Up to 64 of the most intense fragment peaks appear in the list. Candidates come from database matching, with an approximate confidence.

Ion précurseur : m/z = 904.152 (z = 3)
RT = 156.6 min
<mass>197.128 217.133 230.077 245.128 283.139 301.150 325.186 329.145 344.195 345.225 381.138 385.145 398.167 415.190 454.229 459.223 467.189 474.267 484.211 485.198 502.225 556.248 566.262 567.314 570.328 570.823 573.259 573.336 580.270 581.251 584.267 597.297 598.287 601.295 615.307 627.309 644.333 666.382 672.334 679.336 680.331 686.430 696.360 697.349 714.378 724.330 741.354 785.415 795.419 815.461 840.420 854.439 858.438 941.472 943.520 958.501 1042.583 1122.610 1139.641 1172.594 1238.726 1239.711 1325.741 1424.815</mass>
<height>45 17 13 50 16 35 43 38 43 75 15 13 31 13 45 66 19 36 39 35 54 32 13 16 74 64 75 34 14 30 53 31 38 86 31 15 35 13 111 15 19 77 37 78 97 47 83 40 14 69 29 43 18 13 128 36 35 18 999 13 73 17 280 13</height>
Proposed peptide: VSNSNVLPFVDNVSVPVQEIVEGIR (high)
Modifications: none; Elemental formula: C120H196N32O39; Intensity explained: 75%; Bonds covered: 15 of 24; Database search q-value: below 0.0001; Protein match: Plastid lipid-associated protein/fibrillin conserved domain-containing protein (CHLRE_03g197650v5, A0A2K3DYR0); Taxon: Chlamydomonas reinhardtii; Residues whose order the peaks leave open: V1-N3, S4-N5, P8-F9, V10-D11, S14-V15, E19-I20, G23-R25
Peak identities:
197.13,internal VP
217.13,internal PF-CO
230.08,internal DN
245.13,internal PF
283.14,b3-H2O
301.15,b3
325.19,internal PVQ
329.15,internal VDN
344.20,internal PFV
345.23,y3
415.19,internal NSNV
454.23,internal PVQE
459.22,internal PFVD
474.27,y4
484.21,b5-H2O
485.20,b5-NH3
502.23,b5
567.31,internal PVQEI
570.33,y10 2+
573.34,y5
584.27,b6-NH3
601.30,b6
666.38,internal PVQEIV
672.33,internal PFVDNV
696.36,b7-H2O
697.35,b7-NH3
714.38,b7
815.46,y7
941.47,b9-NH3
943.52,y8
958.50,b9
1042.58,y9
1122.61,y10-NH3
1139.64,y10
1172.59,b11
1325.74,y12
1424.82,y13

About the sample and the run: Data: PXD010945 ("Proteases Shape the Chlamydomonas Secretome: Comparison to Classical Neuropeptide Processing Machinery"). This one is from Chlamydomonas reinhardtii. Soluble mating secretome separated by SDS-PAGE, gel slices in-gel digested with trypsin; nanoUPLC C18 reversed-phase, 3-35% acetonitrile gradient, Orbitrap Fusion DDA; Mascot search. Sample conditions: material: soluble secretome of mating gametes; extract: SDS-PAGE gel slice, tryptic digest. The proteins had been digested by trypsin. Instrument: Orbitrap Fusion.